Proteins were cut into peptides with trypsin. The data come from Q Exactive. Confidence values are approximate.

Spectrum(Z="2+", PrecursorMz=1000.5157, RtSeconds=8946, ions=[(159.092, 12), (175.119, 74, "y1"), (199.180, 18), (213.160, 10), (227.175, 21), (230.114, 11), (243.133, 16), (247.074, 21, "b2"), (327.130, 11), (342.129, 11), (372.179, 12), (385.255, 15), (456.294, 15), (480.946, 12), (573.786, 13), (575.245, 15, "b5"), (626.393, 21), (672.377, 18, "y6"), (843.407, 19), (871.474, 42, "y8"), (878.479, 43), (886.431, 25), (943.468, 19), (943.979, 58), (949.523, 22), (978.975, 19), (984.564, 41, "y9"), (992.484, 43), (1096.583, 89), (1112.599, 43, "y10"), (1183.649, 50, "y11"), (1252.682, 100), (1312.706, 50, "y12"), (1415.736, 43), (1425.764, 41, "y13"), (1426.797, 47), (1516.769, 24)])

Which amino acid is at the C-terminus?
Arginine, R.

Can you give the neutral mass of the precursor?
Neutral mass: 1999.017 Da; formula: (m/z − 1.00728) × 2.

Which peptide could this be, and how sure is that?
MDTQVLEAQLAQAQAQVR
Certainty: 99%
Likely interfering peptide: ILEETYGVFAHDAVAPLR/2 at m/z 1001.03, with 227.175 (b2); 385.255 (y3); 456.294 (y4); 626.393 (y6); 878.479 (y8); 949.523 (y9); 1096.583 (y10); 1252.682 (y12); 1415.736 (y13)